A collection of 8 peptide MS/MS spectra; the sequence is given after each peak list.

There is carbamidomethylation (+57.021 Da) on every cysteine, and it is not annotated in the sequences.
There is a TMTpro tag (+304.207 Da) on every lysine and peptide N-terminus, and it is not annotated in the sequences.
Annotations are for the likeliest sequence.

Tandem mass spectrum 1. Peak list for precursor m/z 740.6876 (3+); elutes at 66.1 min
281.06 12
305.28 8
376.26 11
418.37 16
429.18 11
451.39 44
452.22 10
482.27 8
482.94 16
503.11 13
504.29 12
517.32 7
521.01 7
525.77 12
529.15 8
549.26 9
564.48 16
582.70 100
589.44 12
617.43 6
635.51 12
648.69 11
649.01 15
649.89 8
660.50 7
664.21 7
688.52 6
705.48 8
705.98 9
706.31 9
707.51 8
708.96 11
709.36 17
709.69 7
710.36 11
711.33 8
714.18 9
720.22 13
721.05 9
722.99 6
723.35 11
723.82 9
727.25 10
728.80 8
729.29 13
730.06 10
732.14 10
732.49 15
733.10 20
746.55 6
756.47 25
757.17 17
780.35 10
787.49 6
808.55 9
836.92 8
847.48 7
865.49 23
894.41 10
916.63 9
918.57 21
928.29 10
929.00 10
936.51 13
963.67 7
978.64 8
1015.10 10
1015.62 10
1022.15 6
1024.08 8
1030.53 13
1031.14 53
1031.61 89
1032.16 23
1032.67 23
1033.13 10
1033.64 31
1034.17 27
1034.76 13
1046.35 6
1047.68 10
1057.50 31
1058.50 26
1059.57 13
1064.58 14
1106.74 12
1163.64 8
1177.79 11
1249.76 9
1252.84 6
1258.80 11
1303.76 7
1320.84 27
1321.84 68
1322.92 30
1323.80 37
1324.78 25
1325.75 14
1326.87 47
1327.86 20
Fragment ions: 549.26 is y4; 709.36 is y5; 780.35 is y6; 894.41 is y7; 1057.50 is y8; 529.15 is y8(2+); 808.55 is b5; 936.51 is b6; 1163.64 is b8; 582.70 is b8(2+); 1326.87 is b9; 664.21 is b9(2+); 756.47 is b11(2+); 916.63 is b13(2+); 918.57 is b6-18; 1058.50 is y8+i; 1327.86 is b9+i
Putative peptide: M[+15.9949]ALDGQNIYNACCTLR (90%)

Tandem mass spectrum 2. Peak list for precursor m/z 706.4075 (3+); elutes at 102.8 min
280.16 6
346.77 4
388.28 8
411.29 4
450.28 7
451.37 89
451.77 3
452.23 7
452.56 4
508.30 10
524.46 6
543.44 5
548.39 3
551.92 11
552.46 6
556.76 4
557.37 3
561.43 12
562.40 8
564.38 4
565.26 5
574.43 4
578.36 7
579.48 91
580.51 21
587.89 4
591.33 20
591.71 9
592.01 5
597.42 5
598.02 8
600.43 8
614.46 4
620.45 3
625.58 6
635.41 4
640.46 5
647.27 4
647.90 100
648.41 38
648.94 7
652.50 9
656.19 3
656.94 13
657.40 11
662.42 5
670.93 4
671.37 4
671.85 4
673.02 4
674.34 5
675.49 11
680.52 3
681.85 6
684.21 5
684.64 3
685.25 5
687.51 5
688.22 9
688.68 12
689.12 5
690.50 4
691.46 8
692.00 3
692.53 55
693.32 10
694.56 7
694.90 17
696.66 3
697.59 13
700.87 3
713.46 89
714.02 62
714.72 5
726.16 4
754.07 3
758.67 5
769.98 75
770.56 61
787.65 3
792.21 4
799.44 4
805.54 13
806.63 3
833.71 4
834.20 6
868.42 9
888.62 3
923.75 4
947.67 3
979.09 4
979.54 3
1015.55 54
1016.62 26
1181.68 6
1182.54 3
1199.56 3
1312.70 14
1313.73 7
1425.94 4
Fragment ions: 451.37 is y1; 579.48 is y2; 692.53 is y3; 805.54 is y4; 551.92 is y7(2+); 625.58 is y8(2+); 868.42 is b5; 1015.55 is b6; 508.30 is b6(2+); 1199.56 is b8; 600.43 is b8(2+); 1312.70 is b9; 656.94 is b9(2+); 1425.94 is b10; 713.46 is b10(2+); 769.98 is b11(2+); 561.43 is y2-18; 675.49 is y3-17; 591.33 is b8-18(2+); 647.90 is b9-18(2+); 580.51 is y2+i; 806.63 is y4+i; 1016.62 is b6+i; 1313.73 is b9+i
Putative peptide: GIDYDFPSLILQK (99%)

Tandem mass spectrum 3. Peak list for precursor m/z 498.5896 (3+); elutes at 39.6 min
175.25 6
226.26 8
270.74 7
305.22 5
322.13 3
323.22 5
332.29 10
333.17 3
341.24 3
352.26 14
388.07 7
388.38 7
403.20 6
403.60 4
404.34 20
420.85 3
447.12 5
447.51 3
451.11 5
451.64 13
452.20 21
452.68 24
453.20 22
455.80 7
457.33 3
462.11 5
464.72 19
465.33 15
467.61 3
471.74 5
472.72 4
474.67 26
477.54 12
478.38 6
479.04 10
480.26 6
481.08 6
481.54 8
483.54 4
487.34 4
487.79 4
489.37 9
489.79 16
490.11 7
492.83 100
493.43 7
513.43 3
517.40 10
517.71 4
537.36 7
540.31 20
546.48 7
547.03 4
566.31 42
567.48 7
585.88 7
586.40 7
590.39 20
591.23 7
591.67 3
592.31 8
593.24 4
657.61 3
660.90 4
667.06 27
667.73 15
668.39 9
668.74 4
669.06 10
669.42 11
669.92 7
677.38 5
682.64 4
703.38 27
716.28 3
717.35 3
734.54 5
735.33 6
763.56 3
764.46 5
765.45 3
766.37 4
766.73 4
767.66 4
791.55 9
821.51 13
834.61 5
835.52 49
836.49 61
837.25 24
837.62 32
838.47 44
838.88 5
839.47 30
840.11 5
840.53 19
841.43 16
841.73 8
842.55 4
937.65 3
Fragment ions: 175.25 is y1; 403.20 is y3; 540.31 is y4; 703.38 is y5; 352.26 is y5(2+); 464.72 is y7(2+); 452.20 is b1; 566.31 is b2; 791.55 is b4; 492.83 is parent-18(3+); 567.48 is b2+i
Putative peptide: FNPQYHNNR (95%)

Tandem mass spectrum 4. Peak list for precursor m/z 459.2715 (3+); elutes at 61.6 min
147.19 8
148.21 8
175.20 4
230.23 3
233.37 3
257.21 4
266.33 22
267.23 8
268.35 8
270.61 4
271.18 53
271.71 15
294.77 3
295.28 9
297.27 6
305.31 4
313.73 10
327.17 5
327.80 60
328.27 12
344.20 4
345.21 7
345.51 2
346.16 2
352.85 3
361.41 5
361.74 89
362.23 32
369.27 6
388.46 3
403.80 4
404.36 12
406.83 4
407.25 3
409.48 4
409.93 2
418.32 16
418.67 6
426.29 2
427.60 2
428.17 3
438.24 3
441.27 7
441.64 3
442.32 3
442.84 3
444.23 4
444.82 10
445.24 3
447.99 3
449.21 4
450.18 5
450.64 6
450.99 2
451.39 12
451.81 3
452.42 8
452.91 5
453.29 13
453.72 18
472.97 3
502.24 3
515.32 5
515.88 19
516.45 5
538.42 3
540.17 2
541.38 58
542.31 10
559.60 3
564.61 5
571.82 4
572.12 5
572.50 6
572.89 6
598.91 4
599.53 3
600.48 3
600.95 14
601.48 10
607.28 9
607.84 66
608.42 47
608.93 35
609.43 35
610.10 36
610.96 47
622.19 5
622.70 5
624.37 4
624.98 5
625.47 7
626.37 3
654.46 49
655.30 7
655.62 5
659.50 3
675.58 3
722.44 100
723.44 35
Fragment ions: 175.20 is y1; 451.39 is y3; 538.42 is y4; 625.47 is y5; 722.44 is y6; 361.74 is y6(2+); 418.32 is y7(2+); 404.36 is b1; 541.38 is b2; 271.18 is b2(2+); 654.46 is b3; 327.80 is b3(2+); 601.48 is b8(2+); 453.29 is parent-18(3+); 542.31 is b2+i; 626.37 is y5+i; 655.30 is b3+i; 723.44 is y6+i
Putative peptide: VHLPSSIYR (95%)

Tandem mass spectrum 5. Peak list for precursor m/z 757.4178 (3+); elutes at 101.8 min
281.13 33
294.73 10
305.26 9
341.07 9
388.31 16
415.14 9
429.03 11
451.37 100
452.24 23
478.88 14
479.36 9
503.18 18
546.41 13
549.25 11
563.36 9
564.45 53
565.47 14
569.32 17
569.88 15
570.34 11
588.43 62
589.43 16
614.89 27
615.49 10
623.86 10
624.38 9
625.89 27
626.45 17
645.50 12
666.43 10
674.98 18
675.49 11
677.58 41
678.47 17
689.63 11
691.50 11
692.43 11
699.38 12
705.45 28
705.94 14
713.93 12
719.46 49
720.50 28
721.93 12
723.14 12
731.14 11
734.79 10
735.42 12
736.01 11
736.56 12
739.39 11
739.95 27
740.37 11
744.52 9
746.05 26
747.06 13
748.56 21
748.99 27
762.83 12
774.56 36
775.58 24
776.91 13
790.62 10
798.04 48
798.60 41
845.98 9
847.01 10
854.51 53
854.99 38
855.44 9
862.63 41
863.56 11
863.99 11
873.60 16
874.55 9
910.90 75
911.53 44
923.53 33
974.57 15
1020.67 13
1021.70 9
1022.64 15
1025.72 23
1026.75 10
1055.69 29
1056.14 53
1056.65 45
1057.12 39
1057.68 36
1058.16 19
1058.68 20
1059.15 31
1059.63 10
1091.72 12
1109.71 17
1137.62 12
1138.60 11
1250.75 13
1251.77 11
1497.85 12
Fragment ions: 451.37 is y1; 588.43 is y2; 774.56 is y3; 873.60 is y4; 1020.67 is y5; 677.58 is y8(2+); 549.25 is b2; 719.46 is b4; 974.57 is b7; 1137.62 is b8; 569.32 is b8(2+); 1250.75 is b9; 625.89 is b9(2+); 699.38 is b10(2+); 748.99 is b11(2+); 910.90 is b13(2+); 452.24 is y1+i; 589.43 is y2+i; 720.50 is b4+i; 874.55 is y4+i; 1021.70 is y5+i; 1251.77 is b9+i
Putative peptide: EDGLPTGYLFVWHK (99%)

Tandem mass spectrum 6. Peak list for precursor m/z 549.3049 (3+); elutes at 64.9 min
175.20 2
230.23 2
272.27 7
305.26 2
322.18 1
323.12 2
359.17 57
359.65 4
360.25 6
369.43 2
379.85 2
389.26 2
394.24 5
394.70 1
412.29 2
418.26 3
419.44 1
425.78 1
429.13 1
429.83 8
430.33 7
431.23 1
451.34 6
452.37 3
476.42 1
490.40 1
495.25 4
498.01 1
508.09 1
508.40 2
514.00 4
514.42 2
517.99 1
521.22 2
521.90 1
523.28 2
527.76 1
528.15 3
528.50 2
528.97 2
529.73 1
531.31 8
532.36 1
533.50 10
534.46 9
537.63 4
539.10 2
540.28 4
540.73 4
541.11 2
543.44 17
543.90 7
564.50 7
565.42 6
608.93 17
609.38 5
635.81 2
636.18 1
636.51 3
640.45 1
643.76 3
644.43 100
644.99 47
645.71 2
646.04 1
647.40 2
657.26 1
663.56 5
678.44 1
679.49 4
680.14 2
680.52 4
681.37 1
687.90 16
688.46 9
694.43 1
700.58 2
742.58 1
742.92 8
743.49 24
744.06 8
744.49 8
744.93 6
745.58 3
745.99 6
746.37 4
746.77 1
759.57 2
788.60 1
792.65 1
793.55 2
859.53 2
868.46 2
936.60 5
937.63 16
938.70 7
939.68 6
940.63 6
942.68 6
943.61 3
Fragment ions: 359.17 is y3; 859.53 is y8; 429.83 is b7(2+); 608.93 is b10(2+); 644.43 is b11(2+); 687.90 is b12(2+)
Putative peptide: TPAAAAAMNLASPR (90%)

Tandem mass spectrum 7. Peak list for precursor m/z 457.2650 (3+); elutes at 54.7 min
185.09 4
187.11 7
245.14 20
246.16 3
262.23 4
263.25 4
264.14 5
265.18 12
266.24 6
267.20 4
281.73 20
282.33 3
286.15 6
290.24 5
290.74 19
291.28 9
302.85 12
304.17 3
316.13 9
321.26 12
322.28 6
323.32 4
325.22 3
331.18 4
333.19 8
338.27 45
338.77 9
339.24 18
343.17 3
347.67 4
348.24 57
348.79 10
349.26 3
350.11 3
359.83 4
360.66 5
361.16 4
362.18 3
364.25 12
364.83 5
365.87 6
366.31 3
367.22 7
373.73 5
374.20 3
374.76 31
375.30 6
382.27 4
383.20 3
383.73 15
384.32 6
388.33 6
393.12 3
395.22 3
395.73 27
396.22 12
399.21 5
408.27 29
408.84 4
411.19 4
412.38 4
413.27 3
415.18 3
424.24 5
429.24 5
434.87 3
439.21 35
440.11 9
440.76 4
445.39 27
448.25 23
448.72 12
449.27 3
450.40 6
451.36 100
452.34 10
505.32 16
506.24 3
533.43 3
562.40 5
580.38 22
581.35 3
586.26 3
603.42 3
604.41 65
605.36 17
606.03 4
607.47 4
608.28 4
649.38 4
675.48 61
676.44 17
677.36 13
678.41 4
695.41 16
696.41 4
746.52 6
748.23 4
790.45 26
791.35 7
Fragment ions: 451.36 is y1; 580.38 is y2; 290.74 is y2(2+); 695.41 is y3; 383.73 is y4(2+); 505.32 is b2; 604.41 is b3; 675.48 is b4; 338.27 is b4(2+); 790.45 is b5; 395.73 is b5(2+); 562.40 is y2-18; 374.76 is y4-18(2+); 348.24 is a1; 452.34 is y1+i; 506.24 is b2+i; 581.35 is y2+i; 605.36 is b3+i; 676.44 is b4+i; 696.41 is y3+i; 791.35 is b5+i
Putative peptide: AEVADEK (98%)

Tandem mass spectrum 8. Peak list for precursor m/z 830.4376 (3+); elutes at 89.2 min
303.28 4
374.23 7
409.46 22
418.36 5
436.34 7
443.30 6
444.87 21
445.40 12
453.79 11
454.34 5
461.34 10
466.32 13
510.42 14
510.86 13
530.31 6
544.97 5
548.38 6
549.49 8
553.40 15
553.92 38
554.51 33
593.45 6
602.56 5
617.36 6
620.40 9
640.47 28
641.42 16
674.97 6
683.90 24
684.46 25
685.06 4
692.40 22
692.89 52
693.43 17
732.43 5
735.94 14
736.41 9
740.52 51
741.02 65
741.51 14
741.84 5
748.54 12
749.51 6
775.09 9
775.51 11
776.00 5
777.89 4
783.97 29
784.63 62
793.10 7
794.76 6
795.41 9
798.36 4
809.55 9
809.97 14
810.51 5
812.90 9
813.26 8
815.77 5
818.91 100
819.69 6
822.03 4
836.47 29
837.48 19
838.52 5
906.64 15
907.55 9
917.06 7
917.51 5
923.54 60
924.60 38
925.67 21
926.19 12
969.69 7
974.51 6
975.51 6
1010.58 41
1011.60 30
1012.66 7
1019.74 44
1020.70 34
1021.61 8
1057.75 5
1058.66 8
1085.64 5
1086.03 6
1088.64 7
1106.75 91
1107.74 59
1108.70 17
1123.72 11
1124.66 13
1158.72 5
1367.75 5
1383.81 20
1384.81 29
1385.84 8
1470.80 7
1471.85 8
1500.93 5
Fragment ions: 303.28 is y2; 466.32 is y3; 553.40 is y4; 640.47 is y5; 836.47 is y7; 923.54 is y8; 1010.58 is y9; 1123.72 is y10; 1383.81 is y12; 692.40 is y12(2+); 1470.80 is y13; 735.94 is y13(2+); 436.34 is b1; 549.49 is b2; 620.40 is b3; 748.54 is b4; 906.64 is b6; 1019.74 is b7; 510.42 is b7(2+); 1106.75 is b8; 740.52 is b11(2+); 1088.64 is b8-18; 674.97 is b10-18(2+); 775.09 is b12-18(2+); 749.51 is b4+i; 837.48 is y7+i; 907.55 is b6+i; 924.60 is y8+i; 1011.60 is y9+i; 1020.70 is b7+i; 1107.74 is b8+i
Putative peptide: MLAQSALSPYLSSPVSSYQR (99%)

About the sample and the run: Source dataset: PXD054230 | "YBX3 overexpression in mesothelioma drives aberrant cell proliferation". The specimen is from Homo sapiens. The study examines changes in RNA-binding proteins in malignant pleural mesothelioma using orthogonal organic phase separation (OOPS). Interfaces (RNA-bound proteins) and inputs (total proteome) of three patient-derived mesothelioma cell lines and healthy primary control cells grown under standard conditions were TMT-multiplexed and analysed, with each deposited result covering all cell lines. Digestion of the proteins employed trypsin. MS2 spectra: CID, acquired on Orbitrap Fusion Lumos. Fragment tolerance: 0.5 m/z.